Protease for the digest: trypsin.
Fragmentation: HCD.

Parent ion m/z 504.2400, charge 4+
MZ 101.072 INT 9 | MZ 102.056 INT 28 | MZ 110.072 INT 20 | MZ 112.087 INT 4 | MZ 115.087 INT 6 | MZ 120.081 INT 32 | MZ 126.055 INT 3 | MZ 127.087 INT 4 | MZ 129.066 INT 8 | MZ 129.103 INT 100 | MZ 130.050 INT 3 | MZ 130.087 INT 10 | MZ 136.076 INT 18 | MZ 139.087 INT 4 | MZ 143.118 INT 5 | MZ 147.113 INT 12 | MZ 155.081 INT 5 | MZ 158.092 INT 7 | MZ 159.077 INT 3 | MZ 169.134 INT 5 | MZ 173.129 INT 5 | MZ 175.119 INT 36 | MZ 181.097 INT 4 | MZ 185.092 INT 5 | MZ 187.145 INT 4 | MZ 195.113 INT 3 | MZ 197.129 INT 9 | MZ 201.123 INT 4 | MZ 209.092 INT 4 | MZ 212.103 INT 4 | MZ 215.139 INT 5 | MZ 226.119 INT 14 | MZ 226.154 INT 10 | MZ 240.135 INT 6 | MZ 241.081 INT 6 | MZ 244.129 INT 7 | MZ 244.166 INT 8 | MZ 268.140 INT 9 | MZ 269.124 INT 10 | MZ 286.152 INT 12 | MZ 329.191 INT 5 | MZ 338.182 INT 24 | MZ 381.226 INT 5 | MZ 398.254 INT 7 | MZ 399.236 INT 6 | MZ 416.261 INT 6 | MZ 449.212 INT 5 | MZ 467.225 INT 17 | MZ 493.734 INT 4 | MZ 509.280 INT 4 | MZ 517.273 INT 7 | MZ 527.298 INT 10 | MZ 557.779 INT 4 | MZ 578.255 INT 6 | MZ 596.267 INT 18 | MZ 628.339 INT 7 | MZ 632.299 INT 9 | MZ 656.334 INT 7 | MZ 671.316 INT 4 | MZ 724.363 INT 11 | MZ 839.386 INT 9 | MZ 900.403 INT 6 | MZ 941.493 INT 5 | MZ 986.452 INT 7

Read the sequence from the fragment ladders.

The precursor sits at m/z 504.2400 with charge 4+, so the neutral mass is 2012.931 Da.

Reading the y ions from the C-terminus, with water plus a proton (19.018) as the start:
y1 175.119: +156.101 = R
y2 338.182: +163.063 = Y
y3 467.225: +129.043 = E
y4 596.267: +129.042 = E
y5 724.363: +128.096 = K
y6 839.386: +115.023 = D
y7 986.452: +147.066 = F
Between the last y ion and the whole peptide (MH+): 1027.49 = unidentified residues

From the N-terminus, the b series, with one proton (1.007) as its origin:
b2 286.152: +285.145 = a gap that fits E + R, or V + W (order open)
b3 399.236: +113.084 = L/I
b4 527.298: +128.062 = Q
b5 656.334: +129.036 = E
b7 900.403: +244.069 = a gap that fits D + E, or M(+15.99) + P (order open)

The complement of y 986.452 lies 128.09 from b 900.403: K

Reading, N- to C-terminus: [285.145 Da]LQE[244.069 Da]KFDKEEYR (unresolved stretches are given as masses). Read L as L or I.

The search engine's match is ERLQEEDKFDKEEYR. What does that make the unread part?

285.145 = ER (calculated 285.144)
244.069 = ED (calculated 244.070)
The whole peptide comes to 2012.944 Da, against 2012.931 measured.

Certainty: strong
Marked peaks: 175.119 is y1 | 338.182 is y2 | 467.225 is y3 | 596.267 is y4 | 724.363 is y5 | 839.386 is y6 | 986.452 is y7 | 493.734 is y7²⁺ | 557.779 is y8²⁺ | 286.152 is b2 | 399.236 is b3 | 527.298 is b4 | 656.334 is b5 | 900.403 is b7 | 158.092 is y1-NH3 | 449.212 is y3-H2O | 578.255 is y4-H2O | 268.140 is b2-H2O | 269.124 is b2-NH3 | 381.226 is b3-H2O | 509.280 is b4-H2O | 102.056 is a1 | 628.339 is a5 | 244.129 is internal-DK | 398.254 is internal-RLQ | 101.072 is immonium Q | 112.087 is immonium R-NH3 | 120.081 is immonium F | 136.076 is immonium Y